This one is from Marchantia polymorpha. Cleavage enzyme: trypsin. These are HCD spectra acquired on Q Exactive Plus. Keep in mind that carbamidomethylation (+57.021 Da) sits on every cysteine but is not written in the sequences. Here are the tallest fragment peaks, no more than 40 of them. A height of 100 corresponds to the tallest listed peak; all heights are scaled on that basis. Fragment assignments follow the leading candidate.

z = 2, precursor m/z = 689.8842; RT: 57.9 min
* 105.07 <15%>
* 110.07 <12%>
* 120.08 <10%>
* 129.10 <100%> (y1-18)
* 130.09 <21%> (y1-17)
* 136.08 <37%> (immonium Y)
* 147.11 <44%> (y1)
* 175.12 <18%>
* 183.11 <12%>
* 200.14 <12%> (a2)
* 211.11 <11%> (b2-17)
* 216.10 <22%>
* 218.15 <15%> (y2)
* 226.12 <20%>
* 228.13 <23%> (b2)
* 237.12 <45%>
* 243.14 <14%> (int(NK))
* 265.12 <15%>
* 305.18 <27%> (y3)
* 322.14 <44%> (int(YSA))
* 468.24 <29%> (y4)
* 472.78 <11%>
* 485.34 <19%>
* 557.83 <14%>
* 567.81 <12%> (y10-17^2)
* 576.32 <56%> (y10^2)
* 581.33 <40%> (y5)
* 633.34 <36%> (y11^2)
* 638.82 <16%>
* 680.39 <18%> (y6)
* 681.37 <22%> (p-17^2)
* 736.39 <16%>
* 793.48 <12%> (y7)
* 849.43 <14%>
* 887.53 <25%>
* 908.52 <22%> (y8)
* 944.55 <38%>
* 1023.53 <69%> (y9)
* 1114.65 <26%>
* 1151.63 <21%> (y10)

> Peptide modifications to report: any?
No, nothing to report.

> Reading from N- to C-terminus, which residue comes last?
K = lysine.

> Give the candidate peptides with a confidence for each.
LNKDDLVLYSAK
Assignment confidence: 0.99

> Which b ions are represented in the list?
b2.